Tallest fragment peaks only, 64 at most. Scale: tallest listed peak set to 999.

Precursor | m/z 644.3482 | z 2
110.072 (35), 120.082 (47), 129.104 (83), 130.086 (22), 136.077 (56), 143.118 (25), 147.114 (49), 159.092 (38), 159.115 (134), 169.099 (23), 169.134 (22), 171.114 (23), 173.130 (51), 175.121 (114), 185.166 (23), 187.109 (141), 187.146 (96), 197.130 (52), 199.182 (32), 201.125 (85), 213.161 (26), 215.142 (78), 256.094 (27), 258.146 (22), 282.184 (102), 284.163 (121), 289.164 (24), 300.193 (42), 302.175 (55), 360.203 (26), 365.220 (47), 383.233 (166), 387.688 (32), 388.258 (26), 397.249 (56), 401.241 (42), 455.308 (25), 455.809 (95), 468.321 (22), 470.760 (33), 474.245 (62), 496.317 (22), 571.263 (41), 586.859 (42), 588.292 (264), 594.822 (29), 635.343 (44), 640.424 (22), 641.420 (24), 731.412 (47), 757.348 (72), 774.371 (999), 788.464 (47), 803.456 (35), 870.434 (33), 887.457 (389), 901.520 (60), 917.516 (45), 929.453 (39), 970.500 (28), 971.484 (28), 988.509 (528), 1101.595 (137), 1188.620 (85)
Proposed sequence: VSLTIWNNANR (99%)
Elemental formula: C56H90N18O17
Theoretical neutral mass: 1286.6731 Da
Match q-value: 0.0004
Neutral mass: 1286.682 Da
Residues whose order the peaks leave open: none
Matched peaks: 159.09 imm W; 159.12 a2; 169.10 b2-H2O; 173.13 internal-SL-CO; 175.12 y1; 187.11 b2; 187.15 internal-LT-CO; 197.13 internal-LT-H2O; 201.13 internal-SL; 215.14 internal-LT; 282.18 b3-H2O; 284.16 internal-SLT-H2O; 289.16 y2; 300.19 b3; 302.18 internal-SLT; 360.20 y3; 383.23 b4-H2O; 387.69 y6 2+; 401.24 b4; 474.25 y4; 496.32 b5-H2O; 571.26 y5-NH3; 588.29 y5; 594.82 y10 2+; 635.34 prec-H2O 2+; 757.35 y6-NH3; 774.37 y6; 870.43 y7-NH3; 887.46 y7; 970.50 y8-H2O; 971.48 y8-NH3; 988.51 y8; 1101.60 y9; 1188.62 y10

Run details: Protease used: trypsin. Measured on Orbitrap Fusion Lumos (HCD).